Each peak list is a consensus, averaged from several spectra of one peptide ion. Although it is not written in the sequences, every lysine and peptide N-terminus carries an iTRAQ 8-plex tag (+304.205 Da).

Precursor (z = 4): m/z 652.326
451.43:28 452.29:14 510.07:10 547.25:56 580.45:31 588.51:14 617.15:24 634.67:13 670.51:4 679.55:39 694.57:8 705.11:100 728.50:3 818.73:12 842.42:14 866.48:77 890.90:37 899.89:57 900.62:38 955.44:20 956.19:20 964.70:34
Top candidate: FNIEDTSSFQDLDDHSK
Certainty: fairly confident
Elemental formula: C99[13C]14H172N28[15N]2O40; Monoisotopic mass: 2605.2757 Da; Bond coverage: 5 of 16; From protein: 4-alpha-glucanotransferase DPE2 (DPE2, Q8RXD9); Location: 701-717
Explained peaks:
451.43,y1
510.07,y6++
679.55,b3
705.11,y9++
728.50,b10-H2O++
842.42,y12++ or b12-H2O++
899.89,y13++
955.44,y14-H2O++
964.70,y14++

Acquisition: Sample organism: Arabidopsis thaliana. How were the ions fragmented? By CID. Low-resolution MS/MS; allow 0.5 m/z on fragment masses.